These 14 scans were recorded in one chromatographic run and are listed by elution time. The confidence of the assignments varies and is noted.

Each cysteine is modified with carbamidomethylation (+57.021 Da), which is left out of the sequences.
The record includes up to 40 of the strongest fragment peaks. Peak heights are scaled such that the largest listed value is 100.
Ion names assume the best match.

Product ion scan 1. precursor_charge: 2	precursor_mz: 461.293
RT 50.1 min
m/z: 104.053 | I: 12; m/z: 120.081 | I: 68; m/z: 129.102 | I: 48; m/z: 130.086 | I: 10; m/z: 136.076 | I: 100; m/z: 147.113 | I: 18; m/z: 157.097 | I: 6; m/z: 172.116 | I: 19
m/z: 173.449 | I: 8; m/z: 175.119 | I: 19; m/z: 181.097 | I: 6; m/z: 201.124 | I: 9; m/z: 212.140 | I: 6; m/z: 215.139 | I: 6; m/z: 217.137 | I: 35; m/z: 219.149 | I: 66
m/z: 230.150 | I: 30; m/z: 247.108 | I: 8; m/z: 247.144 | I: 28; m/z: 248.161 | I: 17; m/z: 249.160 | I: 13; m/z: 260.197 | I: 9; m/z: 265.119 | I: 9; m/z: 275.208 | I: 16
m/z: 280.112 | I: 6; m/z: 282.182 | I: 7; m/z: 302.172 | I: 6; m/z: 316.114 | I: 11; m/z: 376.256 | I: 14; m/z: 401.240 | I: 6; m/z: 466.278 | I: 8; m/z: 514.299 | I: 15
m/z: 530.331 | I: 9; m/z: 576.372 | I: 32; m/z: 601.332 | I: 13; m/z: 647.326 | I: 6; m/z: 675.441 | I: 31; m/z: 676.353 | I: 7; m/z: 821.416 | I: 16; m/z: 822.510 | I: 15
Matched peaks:
mz,ion
147.113,y1 +K
275.208,y2 +K
376.256,y3 +T
576.372,y5 +SL
675.441,y6 +V
822.510,y7 +F
247.144,b2 +VF
129.102,y1-H2O
130.086,y1-NH3
219.149,a2
302.172,internal SLT
401.240,internal VSLT
120.081,immonium F
Top candidate: VFVSLTKK (confidence 99%)
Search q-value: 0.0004; Species: Fusobacterium nucleatum; Neutral mass: 920.571 Da

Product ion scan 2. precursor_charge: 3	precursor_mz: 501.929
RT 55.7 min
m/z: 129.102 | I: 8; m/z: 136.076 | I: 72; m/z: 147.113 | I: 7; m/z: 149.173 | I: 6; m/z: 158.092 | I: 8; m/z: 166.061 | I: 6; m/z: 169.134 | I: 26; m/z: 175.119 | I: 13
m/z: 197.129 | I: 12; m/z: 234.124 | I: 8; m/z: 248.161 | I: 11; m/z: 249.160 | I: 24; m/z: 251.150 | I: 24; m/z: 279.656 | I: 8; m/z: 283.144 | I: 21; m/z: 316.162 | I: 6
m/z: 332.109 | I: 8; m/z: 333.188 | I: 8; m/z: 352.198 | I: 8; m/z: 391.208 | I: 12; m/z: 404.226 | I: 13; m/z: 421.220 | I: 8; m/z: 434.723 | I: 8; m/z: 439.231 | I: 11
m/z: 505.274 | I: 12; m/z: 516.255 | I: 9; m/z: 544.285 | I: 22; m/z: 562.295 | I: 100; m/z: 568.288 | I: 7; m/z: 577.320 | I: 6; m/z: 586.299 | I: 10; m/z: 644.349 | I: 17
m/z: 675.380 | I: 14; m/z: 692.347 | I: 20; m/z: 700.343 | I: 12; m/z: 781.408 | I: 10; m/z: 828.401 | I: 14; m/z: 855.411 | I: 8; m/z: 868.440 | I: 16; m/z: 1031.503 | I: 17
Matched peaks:
mz,ion
175.119,y1 +R
644.349,y5
781.408,y6 +H
391.208,y6²⁺
868.440,y7 +S
434.723,y7²⁺
1031.503,y8 +Y
516.255,y8²⁺
158.092,y1-NH3
249.160,a2
136.076,immonium Y
Top candidate: YLPVYSHNQNIR (confidence 90%)
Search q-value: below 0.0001; Species: Fusobacterium nucleatum; Neutral mass: 1502.765 Da
Another precursor seems to contribute: IHTSFNQIGTATGR [z=3] - b2 251.150, y3 333.188, b3 352.198, y4 404.226, b4 439.231, y5 505.274, y6 562.295, b5 586.299, y7 675.380, b6 700.343, b7 828.401

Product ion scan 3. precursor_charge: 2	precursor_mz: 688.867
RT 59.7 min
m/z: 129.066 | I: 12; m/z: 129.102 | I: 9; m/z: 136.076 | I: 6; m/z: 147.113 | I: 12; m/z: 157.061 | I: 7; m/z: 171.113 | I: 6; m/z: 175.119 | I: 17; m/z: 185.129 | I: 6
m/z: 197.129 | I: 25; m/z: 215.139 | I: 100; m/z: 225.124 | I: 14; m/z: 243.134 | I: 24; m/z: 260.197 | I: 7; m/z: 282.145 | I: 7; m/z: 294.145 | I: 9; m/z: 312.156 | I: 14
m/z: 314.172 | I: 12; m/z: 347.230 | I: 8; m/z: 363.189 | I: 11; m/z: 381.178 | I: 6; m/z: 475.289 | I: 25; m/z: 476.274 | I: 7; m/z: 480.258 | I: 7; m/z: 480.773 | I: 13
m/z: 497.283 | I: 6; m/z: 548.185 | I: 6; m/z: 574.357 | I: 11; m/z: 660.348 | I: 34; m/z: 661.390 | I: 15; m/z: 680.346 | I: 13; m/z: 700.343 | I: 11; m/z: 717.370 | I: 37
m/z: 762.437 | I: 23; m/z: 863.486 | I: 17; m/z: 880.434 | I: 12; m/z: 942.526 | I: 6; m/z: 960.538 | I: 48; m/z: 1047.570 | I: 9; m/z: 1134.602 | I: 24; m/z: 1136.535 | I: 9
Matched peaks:
mz,ion
147.113,y1 +K
260.197,y2 +L
347.230,y3 +S
475.289,y5 +GA
574.357,y6 +V
661.390,y7 +S
762.437,y8 +T
863.486,y9 +T
960.538,y10 +P
480.773,y10²⁺
1047.570,y11 +S
1134.602,y12 +S
243.134,b2 +EI
129.102,y1-H2O
942.526,y10-H2O
225.124,b2-H2O
312.156,b3-H2O
215.139,a2
129.066,internal GA
Top candidate: EISSPTTSVGASLK (confidence 99%)
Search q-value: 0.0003; Species: Fusobacterium nucleatum; Neutral mass: 1375.719 Da
Another precursor seems to contribute: RLFNADYPPQR [z=2] - y1 175.119, y4 497.283, y5 660.348, b6 717.370, b7 880.434

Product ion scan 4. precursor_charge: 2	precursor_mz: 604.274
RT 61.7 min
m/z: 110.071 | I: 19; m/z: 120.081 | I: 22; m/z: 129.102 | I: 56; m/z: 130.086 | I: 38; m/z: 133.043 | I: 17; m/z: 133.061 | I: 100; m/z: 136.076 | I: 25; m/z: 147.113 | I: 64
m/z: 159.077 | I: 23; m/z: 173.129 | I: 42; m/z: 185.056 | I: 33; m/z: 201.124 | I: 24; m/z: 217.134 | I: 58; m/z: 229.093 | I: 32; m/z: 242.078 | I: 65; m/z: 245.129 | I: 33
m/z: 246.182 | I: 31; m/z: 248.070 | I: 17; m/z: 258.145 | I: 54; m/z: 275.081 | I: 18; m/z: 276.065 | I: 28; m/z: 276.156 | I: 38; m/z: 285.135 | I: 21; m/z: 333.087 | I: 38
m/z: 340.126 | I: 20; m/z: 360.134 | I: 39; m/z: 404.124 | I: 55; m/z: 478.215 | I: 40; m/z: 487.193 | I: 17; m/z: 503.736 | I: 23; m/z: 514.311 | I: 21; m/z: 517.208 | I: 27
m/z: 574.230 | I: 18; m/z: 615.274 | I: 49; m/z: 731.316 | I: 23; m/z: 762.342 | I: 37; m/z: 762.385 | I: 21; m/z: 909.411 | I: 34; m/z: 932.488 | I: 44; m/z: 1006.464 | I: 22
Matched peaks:
mz,ion
147.113,y1 +K
246.182,y2 +V
762.385,y6
932.488,y8 +GL
276.065,b2 +DC
333.087,b3 +G
129.102,y1-H2O
130.086,y1-NH3
248.070,a2
404.124,internal CNE
517.208,internal LCNE
133.043,immonium C(cam)
Top candidate: DCGLCNEIVK (confidence 99%)
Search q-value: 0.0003; Species: Fusobacterium nucleatum; Neutral mass: 1206.533 Da
Another precursor seems to contribute: LSPFFHSDEK [z=2] - b2 201.124, y2 276.156, y4 478.215, y5 615.274, y6 762.342, y7 909.411, y8 1006.464

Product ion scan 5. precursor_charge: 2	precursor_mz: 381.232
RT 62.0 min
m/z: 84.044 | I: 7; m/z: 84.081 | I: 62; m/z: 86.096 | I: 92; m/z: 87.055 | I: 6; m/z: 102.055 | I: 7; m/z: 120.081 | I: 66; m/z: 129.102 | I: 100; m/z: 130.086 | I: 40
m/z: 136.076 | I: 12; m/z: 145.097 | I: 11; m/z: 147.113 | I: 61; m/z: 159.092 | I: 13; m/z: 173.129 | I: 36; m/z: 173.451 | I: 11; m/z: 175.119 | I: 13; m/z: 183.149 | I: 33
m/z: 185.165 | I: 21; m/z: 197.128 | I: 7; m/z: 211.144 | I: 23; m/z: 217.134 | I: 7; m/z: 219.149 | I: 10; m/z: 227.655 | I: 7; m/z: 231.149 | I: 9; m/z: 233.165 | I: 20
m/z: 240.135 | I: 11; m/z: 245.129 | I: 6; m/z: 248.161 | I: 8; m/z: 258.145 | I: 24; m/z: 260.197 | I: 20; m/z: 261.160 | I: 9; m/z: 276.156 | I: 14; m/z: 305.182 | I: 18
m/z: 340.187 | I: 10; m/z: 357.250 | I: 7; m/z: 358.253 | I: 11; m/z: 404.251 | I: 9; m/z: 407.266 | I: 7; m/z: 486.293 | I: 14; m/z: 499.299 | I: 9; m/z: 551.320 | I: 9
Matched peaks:
mz,ion
147.113,y1 +K
261.160,y3 +GG
129.102,y1-H2O
130.086,y1-NH3
84.081,immonium K-NH3
86.096,immonium L/I
Top candidate: KIGTTGGK (confidence 45%)
Neutral mass: 760.449 Da

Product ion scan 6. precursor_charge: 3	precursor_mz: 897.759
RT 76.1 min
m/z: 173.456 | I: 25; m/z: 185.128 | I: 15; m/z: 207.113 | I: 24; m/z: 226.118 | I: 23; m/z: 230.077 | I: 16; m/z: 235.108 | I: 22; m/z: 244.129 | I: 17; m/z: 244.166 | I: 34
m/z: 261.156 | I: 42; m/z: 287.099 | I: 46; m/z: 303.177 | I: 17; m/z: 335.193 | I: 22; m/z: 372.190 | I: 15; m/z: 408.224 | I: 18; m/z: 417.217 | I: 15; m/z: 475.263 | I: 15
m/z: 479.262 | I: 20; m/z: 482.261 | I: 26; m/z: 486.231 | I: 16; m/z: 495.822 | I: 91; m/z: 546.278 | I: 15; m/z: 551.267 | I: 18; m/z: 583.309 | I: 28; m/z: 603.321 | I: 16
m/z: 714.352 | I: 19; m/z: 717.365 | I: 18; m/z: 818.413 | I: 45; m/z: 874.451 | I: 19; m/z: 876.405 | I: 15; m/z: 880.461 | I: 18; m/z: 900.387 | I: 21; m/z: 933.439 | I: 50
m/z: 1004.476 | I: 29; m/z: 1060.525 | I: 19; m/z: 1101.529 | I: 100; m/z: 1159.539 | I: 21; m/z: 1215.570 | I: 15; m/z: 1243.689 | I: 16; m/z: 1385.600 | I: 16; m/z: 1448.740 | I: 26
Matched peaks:
mz,ion
303.177,y3 +AGR
475.263,y5 +TA
603.321,y6 +Q
717.365,y7 +N
818.413,y8 +T
933.439,y9 +D
1004.476,y10 +A
1101.529,y11 +P
551.267,y11²⁺
1215.570,y12 +N
226.118,internal TAA-H2O
244.129,internal TAA
372.190,internal IGSN
Top candidate: GAIGSNISIEGYGEQNPADTNQTAAGR (confidence 90%)
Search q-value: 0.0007; Species: Fusobacterium nucleatum; Neutral mass: 2690.255 Da

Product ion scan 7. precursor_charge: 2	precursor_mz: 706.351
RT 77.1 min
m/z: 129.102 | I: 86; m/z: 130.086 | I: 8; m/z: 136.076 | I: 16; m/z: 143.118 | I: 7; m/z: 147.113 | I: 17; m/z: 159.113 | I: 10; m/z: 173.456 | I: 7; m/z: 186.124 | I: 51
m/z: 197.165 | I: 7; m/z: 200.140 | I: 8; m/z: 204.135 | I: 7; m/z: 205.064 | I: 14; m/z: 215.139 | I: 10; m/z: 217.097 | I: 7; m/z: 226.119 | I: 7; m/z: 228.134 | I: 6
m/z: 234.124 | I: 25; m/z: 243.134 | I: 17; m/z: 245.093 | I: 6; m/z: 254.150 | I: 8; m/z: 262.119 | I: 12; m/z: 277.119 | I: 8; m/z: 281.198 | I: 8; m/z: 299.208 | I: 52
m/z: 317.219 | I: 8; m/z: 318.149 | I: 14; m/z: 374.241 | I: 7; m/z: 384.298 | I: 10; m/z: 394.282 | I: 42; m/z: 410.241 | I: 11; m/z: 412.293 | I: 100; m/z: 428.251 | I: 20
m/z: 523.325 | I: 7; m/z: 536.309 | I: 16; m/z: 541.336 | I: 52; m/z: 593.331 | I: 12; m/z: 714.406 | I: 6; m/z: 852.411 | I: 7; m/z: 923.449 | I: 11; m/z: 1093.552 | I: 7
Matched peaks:
mz,ion
147.113,y1 +K
204.135,y2 +G
317.219,y3 +L
852.411,y7
923.449,y8 +A
1093.552,y10 +GI
205.064,b2 +M[+15.9949]G
318.149,b3 +L
129.102,y1-H2O
130.086,y1-NH3
186.124,y2-H2O
299.208,y3-H2O
428.251,y4-H2O
254.150,b3-CH4SO
136.076,immonium Y
Top candidate: M[+15.9949]GLGIAYENELGK selected as M+1 (confidence 90%)
Neutral mass: 1410.687 Da (M+1 peak)

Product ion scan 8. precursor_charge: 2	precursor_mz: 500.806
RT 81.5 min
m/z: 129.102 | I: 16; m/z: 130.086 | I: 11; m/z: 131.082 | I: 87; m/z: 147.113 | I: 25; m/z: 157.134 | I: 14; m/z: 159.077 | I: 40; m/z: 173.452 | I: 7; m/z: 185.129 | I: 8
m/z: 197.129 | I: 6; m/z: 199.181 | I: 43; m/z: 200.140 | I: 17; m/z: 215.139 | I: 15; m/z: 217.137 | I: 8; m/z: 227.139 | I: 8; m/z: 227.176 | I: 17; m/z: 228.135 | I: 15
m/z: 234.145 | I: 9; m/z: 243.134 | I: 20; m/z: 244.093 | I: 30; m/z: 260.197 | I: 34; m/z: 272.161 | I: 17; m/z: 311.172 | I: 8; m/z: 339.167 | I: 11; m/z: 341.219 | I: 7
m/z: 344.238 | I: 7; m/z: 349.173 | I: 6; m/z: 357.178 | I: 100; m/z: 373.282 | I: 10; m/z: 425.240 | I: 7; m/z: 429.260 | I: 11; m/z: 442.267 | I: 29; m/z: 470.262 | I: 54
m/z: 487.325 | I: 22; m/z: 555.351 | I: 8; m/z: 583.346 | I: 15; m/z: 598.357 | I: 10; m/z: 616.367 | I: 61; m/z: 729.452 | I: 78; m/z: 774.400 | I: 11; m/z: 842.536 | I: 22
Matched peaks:
mz,ion
147.113,y1 +K
260.197,y2 +I
373.282,y3 +I
487.325,y4 +N
616.367,y5 +E
729.452,y6 +I
842.536,y7 +I
159.077,b2 +SA
272.161,b3 +I
129.102,y1-H2O
130.086,y1-NH3
598.357,y5-H2O
131.082,a2
157.134,internal AI-CO
185.129,internal AI
199.181,internal II-CO
200.140,internal NI-CO
215.139,internal IE-CO
227.176,internal II
228.135,internal NI
243.134,internal IE
244.093,internal EN
339.167,internal IEN-H2O
341.219,internal NII
357.178,internal IEN
470.262,internal IIEN
Top candidate: SAIIENIIK (confidence 99%)
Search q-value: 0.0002; Species: Fusobacterium nucleatum; Neutral mass: 999.597 Da

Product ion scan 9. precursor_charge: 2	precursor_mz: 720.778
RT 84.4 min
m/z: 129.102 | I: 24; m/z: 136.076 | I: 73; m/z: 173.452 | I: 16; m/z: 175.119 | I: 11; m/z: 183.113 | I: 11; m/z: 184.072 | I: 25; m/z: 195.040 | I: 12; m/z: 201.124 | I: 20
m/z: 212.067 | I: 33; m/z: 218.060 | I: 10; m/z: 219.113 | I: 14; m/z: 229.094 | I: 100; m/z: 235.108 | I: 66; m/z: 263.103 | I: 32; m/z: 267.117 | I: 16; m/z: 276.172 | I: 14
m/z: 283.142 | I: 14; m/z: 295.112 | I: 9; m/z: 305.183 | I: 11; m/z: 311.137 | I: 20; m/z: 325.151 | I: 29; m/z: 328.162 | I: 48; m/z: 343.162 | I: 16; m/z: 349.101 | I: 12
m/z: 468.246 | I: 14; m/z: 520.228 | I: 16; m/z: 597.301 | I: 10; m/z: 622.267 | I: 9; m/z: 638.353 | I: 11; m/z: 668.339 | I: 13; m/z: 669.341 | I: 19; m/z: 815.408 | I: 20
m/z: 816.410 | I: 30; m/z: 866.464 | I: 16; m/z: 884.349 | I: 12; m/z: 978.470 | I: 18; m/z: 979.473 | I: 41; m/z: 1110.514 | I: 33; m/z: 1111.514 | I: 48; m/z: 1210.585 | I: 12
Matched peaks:
mz,ion
520.228,y4
884.349,y7 +GCF
263.103,b2 +DF
325.151,y5-H2O²⁺
235.108,a2
349.101,internal MGC
136.076,immonium Y
Top candidate: DFYMGCFKEDE (confidence 90%)
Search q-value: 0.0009; Species: Fusobacterium nucleatum; Neutral mass: 1439.541 Da
Another precursor seems to contribute: EVNMVVEGIYSAK [z=2] - y3 305.183, b3 343.162, y4 468.246, y6 638.353, y8 866.464

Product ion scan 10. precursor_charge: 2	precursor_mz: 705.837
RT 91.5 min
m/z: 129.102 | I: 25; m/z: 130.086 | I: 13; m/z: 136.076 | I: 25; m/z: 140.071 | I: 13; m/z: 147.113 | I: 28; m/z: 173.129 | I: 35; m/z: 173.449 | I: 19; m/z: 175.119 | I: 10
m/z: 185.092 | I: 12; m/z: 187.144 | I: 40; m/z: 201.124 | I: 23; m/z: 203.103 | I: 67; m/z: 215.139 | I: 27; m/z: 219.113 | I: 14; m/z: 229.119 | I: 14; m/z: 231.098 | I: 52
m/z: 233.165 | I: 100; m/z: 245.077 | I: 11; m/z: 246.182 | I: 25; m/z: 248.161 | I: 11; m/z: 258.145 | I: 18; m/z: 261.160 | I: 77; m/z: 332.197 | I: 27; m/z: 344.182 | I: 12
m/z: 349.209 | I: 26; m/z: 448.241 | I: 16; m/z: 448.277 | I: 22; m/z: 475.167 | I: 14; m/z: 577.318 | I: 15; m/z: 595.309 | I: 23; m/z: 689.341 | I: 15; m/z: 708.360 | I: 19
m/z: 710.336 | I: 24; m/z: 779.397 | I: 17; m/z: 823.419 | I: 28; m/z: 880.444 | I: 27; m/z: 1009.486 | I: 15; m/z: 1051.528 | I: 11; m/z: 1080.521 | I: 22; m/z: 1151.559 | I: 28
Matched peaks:
mz,ion
147.113,y1 +K
246.182,y2 +V
448.241,y4 +SD
595.309,y5 +F
710.336,y6 +D
823.419,y7 +L
1051.528,y9 +DI
231.098,b2 +TE
475.167,b4 +ED
129.102,y1-H2O
130.086,y1-NH3
344.182,y3-NH3
203.103,a2
Top candidate: TEEDILDFSDVK (confidence 99%)
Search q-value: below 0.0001; Species: Fusobacterium nucleatum; Neutral mass: 1409.659 Da

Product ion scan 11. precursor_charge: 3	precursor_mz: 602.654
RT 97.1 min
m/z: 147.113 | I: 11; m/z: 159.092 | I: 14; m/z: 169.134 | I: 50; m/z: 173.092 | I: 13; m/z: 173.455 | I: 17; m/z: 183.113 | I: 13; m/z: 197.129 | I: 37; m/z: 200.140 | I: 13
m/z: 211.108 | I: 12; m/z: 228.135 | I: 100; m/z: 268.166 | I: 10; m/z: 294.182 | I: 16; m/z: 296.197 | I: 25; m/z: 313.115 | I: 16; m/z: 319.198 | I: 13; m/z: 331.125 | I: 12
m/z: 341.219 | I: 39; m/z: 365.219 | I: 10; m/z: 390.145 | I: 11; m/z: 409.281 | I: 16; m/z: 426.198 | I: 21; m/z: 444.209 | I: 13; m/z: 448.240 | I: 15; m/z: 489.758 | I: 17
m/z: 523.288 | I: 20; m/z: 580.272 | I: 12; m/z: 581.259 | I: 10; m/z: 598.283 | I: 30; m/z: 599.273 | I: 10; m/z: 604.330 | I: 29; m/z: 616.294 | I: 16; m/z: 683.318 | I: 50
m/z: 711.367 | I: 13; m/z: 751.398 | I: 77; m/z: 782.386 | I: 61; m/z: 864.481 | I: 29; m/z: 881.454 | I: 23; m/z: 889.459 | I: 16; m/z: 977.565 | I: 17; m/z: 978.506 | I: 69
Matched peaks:
mz,ion
147.113,y1 +K
294.182,y2 +F
365.219,y3 +A
183.113,y3²⁺
523.288,y5 +GT
683.318,y6 +C
782.386,y7 +V
881.454,y8 +V
978.506,y9 +P
489.758,y9²⁺
173.092,b2 +AT
616.294,b6
268.166,b3-H2O
598.283,b6-H2O
599.273,b6-NH3
711.367,b7-H2O
296.197,internal VPV
313.115,internal DNT-H2O
331.125,internal DNT
390.145,internal CGTA
409.281,internal IVPV
444.209,internal TIDN
Top candidate: ATIDNTIVPVVCGTAFK (confidence 99%)
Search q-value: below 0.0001; Species: Fusobacterium nucleatum; Neutral mass: 1804.940 Da
Another precursor seems to contribute: INLIFGVEATK [z=2] - b2 228.135, y3 319.198, b3 341.219, y4 448.240, y6 604.330, y7 751.398, y8 864.481, y9 977.565

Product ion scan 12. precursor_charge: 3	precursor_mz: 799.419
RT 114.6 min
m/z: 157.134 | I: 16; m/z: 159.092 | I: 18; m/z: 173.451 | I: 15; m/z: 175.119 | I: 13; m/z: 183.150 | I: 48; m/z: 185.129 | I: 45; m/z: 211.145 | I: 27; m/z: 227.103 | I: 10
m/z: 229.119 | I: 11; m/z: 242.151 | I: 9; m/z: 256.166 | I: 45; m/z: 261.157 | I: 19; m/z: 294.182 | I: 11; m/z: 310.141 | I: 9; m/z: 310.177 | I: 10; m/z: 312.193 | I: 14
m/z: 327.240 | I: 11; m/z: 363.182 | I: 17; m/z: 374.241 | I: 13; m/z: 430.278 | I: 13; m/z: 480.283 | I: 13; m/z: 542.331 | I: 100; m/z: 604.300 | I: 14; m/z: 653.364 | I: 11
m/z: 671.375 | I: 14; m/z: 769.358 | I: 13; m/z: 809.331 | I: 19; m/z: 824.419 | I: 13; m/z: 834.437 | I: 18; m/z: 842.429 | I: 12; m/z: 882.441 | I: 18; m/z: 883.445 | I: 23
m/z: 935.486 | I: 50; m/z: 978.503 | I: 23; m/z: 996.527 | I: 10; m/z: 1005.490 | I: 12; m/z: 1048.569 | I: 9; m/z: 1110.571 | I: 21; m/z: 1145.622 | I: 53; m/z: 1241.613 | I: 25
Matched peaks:
mz,ion
261.157,y3 +GGK
374.241,y4 +L
542.331,y6 +PA
671.375,y7 +E
834.437,y8 +Y
935.486,y9 +T
1048.569,y10 +I
1145.622,y11 +P
842.429,b8
1005.490,b9 +Y
653.364,y7-H2O
824.419,b8-H2O
242.151,internal ALG
294.182,internal PIT-H2O
312.193,internal PIT
604.300,internal PITYE
Top candidate: VSNPETTLYFVPITYEPALGGK (confidence 90%)
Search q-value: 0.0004; Species: Fusobacterium nucleatum; Neutral mass: 2395.235 Da
Another precursor seems to contribute: LAAVMNILCEGLYK [z=2] - b2 185.129, b3 256.166, y2 310.177, y4 480.283, y6 769.358, y7 882.441

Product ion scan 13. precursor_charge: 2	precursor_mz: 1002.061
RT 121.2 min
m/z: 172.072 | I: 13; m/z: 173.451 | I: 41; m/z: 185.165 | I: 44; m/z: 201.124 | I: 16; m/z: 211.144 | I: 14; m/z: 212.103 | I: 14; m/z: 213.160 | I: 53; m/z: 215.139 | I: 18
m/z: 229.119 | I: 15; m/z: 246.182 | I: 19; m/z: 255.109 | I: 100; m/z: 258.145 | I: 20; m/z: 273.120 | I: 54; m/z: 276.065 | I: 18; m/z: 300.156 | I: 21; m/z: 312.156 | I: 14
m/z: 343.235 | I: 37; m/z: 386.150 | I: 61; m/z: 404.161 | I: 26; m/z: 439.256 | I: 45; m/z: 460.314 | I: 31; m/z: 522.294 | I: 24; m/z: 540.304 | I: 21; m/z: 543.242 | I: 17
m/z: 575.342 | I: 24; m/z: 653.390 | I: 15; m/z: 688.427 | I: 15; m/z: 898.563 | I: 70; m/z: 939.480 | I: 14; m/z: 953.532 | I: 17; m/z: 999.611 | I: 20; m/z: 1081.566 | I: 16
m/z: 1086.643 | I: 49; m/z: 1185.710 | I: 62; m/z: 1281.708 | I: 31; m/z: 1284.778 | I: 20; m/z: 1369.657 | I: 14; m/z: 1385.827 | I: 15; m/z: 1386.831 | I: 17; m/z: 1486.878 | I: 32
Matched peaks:
mz,ion
246.182,y2 +VK
460.314,y4 +TI
575.342,y5 +D
688.427,y6 +L
898.563,y8 +PL
999.611,y9 +T
1086.643,y10 +S
1185.710,y11 +V
1284.778,y12 +V
1385.827,y13 +T
1486.878,y14 +T
172.072,b2 +NG
273.120,b3 +T
404.161,b4 +M
255.109,b3-H2O
386.150,b4-H2O
185.165,internal IV-CO
201.124,internal TV
211.144,internal PL
213.160,internal IV
215.139,internal IT
229.119,internal LD
439.256,internal PLLD
540.304,internal PLLDT
653.390,internal PLLDTI
1386.831,y13 M+1
Top candidate: NGTMITTVVSTPLLDTIVK (confidence 99%)
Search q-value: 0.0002; Species: Fusobacterium nucleatum; Neutral mass: 2002.107 Da

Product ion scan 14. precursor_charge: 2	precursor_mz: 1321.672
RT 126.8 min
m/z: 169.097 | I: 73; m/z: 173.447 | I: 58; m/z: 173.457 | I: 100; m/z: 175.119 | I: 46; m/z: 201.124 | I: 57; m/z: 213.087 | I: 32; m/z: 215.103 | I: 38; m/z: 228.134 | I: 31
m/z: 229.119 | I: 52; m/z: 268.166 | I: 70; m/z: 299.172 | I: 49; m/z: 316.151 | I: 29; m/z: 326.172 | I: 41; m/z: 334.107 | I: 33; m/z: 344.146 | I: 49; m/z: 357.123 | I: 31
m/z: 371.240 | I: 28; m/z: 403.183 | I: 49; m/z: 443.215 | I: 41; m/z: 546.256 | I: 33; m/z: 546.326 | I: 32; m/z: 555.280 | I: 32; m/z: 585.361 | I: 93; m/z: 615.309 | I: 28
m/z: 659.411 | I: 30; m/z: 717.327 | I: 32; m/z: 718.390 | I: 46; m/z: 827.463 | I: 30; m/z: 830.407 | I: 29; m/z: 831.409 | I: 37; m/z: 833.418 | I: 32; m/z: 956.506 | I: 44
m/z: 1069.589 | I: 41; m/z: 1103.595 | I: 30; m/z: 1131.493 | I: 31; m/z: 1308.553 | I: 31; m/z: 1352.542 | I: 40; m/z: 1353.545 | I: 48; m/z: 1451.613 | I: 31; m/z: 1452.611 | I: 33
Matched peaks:
mz,ion
546.326,y5
659.411,y6 +I
1103.595,y10
403.183,b4
201.124,y2-NH3
555.280,b6-H2O
Top candidate: STVDVAISSTCTVFAESEVISQLAK (confidence 60%)
Neutral mass: 2641.329 Da

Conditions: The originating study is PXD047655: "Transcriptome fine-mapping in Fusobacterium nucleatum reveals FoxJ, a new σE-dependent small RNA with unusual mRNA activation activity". The sample originates from Fusobacterium nucleatum subsp. nucleatum ATCC 23726. Conditions of this sample: strain: ATCC 23726; material: cells; genome: NZ_CP028109.1. Peptides were generated by digestion with trypsin. Acquisition: HCD on Orbitrap Fusion.